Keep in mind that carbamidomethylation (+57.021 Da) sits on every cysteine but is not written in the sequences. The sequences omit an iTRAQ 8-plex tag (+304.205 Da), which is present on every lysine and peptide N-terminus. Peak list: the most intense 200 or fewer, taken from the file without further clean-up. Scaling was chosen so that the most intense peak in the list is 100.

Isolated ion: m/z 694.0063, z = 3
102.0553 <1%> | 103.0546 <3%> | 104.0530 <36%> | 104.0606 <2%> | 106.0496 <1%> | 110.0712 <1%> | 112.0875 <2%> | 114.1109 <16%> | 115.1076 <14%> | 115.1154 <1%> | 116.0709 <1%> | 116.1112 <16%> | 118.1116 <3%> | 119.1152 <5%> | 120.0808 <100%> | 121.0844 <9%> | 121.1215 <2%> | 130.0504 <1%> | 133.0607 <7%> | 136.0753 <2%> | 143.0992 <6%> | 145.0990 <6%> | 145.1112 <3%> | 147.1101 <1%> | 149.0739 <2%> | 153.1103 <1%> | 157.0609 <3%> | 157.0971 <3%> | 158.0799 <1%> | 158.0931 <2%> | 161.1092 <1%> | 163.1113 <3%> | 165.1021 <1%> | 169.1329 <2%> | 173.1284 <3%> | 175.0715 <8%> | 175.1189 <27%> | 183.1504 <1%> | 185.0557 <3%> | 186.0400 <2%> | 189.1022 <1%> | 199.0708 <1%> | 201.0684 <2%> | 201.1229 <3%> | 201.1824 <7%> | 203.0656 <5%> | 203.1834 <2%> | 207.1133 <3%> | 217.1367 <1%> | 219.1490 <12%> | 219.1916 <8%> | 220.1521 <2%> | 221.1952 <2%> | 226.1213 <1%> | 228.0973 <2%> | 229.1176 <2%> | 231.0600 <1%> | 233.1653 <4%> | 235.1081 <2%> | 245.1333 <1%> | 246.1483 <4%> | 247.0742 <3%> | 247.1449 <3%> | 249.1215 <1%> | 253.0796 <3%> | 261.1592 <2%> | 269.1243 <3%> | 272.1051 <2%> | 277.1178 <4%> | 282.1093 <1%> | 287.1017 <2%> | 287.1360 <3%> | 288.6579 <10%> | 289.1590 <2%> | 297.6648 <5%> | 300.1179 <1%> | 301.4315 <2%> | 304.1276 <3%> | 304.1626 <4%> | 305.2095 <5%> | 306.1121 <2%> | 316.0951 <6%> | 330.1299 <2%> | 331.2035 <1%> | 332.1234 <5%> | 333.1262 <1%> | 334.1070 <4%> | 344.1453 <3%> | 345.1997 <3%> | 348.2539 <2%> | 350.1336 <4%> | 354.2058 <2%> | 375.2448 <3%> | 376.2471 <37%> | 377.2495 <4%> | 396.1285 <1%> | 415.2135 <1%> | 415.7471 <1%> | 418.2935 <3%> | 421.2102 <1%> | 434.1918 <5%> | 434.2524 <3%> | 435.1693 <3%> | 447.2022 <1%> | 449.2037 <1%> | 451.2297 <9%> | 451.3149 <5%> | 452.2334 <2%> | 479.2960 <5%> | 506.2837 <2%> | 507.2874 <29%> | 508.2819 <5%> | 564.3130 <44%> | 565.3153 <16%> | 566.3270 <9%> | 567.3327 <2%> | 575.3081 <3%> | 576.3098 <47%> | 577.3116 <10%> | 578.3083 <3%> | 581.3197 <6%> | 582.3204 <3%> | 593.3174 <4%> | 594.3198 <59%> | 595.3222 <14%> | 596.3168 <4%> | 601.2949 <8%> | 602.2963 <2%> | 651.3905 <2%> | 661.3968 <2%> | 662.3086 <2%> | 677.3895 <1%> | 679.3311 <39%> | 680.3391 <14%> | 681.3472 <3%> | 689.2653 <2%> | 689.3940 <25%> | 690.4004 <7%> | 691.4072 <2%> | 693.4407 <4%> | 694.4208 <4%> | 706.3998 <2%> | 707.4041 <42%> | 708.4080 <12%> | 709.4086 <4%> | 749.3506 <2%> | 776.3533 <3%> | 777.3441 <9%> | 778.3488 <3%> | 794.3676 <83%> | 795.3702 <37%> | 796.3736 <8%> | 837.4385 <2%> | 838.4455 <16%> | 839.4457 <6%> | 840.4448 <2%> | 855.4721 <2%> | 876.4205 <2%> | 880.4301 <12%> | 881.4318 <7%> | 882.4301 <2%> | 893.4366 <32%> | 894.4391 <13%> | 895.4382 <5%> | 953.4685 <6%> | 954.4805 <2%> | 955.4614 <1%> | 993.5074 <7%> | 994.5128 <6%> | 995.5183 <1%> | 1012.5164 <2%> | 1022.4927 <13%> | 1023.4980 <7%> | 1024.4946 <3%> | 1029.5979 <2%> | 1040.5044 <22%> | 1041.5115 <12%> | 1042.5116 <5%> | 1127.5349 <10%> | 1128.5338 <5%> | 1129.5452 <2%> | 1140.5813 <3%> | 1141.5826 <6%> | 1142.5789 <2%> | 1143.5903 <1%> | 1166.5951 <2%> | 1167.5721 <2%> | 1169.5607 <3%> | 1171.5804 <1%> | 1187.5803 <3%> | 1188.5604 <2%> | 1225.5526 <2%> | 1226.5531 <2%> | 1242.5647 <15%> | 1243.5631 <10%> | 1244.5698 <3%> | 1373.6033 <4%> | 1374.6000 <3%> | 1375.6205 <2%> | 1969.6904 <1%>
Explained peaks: 175.1189 [y1 +R], 304.1626 [y2 +E], 451.2297 [y3 +F], 226.1213 [y3^2], 564.3130 [y4 +I], 794.3676 [y6 +N[Deamidated]D], 893.4366 [y7 +V], 1127.5349 [y9 +SF], 1242.5647 [y10 +N[Deamidated]], 1373.6033 [y11 +M], 376.2471 [b1 +A], 507.2874 [b2 +M], 594.3198 [b3 +S], 707.4041 [b4 +I], 838.4455 [b5 +M], 953.4685 [b6 +N[Deamidated]], 1040.5044 [b7 +S], 1187.5803 [b8 +F], 158.0931 [y1-NH3], 287.1360 [y2-NH3], 662.3086 [y5-NH3], 776.3533 [y6-H2O], 777.3441 [y6-NH3], 576.3098 [b3-H2O], 689.3940 [b4-H2O], 1022.4927 [b7-H2O], 1169.5607 [b8-H2O], 348.2539 [a1], 479.2960 [a2], 566.3270 [a3], 1012.5164 [a7], 173.1284 [int(SI-CO)], 175.0715 [int(N[Deamidated]S-CO)], 185.0557 [int(N[Deamidated]S-H2O)], 201.1229 [int(SI)], 203.0656 [int(N[Deamidated]S)], 207.1133 [int(SF-CO)], 217.1367 [int(IM-CO)], 219.1490 [int(FV-CO)], 229.1176 [int(DI)], 231.0600 [int(N[Deamidated]D)], 233.1653 [int(IF-CO)], 235.1081 [int(SF)], 245.1333 [int(IM)], 247.0742 [int(MN[Deamidated])], 247.1449 [int(FV)], 249.1215 [int(FE-CO)], 261.1592 [int(IF)], 277.1178 [int(FE)], 316.0951 [int(MN[Deamidated]S-H2O)], 330.1299 [int(VN[Deamidated]D)], 332.1234 [int(N[Deamidated]SF-H2O)], 334.1070 [int(MN[Deamidated]S)], 344.1453 [int(N[Deamidated]DI)], 350.1336 [int(N[Deamidated]SF)], 449.2037 [int(N[Deamidated]SFV)], 102.0553 [imm. E], 104.0530 [imm. M], 112.0875 [imm. R-NH3], 305.2095 [intact tag], 114.1109 [reporter], 115.1076 [reporter], 115.1154 [reporter], 116.1112 [reporter], 118.1116 [reporter], 119.1152 [reporter], 121.1215 [reporter], 220.1521 [int(FV-CO) 13C], 333.1262 [int(N[Deamidated]SF-H2O) 13C], 377.2495 [b1 13C], 452.2334 [y3 13C], 565.3153 [y4 13C], 567.3327 [a3 13C], 577.3116 [b3-H2O 13C], 595.3222 [b3 13C], 690.4004 [b4-H2O 13C], 691.4072 [b4-H2O 13C2], 708.4080 [b4 13C], 709.4086 [b4 13C2], 778.3488 [y6-NH3 13C], 795.3702 [y6 13C], 796.3736 [y6 13C2], 839.4457 [b5 13C], 840.4448 [b5 13C2], 894.4391 [y7 13C], 895.4382 [y7 13C2], 1023.4980 [b7-H2O 13C], 1024.4946 [b7-H2O 13C2], 1041.5115 [b7 13C], 1042.5116 [b7 13C2], 1128.5338 [y9 13C], 1129.5452 [y9 13C2], 1243.5631 [y10 13C], 1244.5698 [y10 13C2], 1374.6000 [y11 13C]
Best hit: AMSIMN[Deamidated]SFVN[Deamidated]DIFER, very high
Modifications: deamidation on N6 and deamidation on N10
Calculated mass: 2078.9960 Da
Error: +0.5 ppm
Explained intensity: 68%
Backbone bonds with an ion: 13 of 14
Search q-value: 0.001

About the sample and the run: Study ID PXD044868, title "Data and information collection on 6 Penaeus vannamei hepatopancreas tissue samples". The sample derives from Penaeus vannamei. The sample: material: hepatopancreas; treatment: white spot syndrome virus infection; time: 12 h post infection. The enzyme used for digestion was trypsin. The spectra were recorded on Q Exactive HF.